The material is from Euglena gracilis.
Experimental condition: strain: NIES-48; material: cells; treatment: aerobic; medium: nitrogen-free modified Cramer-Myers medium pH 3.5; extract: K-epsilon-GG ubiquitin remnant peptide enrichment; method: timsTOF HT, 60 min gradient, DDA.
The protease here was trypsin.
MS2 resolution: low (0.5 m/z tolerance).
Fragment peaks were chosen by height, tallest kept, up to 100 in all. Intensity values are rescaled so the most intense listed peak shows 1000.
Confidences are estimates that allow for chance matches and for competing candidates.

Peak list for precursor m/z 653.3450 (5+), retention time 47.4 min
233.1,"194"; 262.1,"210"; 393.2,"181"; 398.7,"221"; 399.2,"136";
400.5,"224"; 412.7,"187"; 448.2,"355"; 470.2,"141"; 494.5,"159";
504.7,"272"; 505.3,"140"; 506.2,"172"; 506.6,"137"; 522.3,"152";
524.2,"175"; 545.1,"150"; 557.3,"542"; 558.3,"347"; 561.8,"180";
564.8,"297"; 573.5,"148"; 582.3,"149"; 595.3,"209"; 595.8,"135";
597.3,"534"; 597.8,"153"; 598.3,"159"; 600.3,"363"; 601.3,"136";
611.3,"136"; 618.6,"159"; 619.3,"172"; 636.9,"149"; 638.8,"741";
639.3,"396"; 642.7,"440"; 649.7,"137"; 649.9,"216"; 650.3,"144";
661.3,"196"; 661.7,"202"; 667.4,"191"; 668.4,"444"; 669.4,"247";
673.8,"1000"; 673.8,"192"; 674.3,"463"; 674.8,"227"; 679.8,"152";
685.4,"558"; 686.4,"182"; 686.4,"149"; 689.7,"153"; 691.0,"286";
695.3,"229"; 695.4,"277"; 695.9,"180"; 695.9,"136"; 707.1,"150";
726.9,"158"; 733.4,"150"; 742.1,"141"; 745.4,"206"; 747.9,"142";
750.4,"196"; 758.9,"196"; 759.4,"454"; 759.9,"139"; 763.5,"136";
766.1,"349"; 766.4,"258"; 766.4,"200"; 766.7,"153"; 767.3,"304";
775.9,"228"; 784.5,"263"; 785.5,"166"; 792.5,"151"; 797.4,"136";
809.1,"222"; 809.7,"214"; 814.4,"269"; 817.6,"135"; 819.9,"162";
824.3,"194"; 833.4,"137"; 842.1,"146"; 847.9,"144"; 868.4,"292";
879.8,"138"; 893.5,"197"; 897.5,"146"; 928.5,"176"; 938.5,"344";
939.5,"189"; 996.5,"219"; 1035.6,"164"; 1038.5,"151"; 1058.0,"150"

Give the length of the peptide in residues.
29 amino acid residues.

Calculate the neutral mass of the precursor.
Computed: 3261.689 Da. Method: (m/z − 1.00728) × 5.

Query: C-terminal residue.
That is lysine (K).

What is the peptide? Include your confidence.
DGQTREHALLAYTLGVKQMIVATNKFDDK
Conf.: secure

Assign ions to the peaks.
262.1,y2
524.2,y4
766.4,y6
938.5,y8
824.3,b7
448.2,b8++
597.3,b11++ or y16-H2O+++
939.5,y8 isotope

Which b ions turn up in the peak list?
b7 and b8.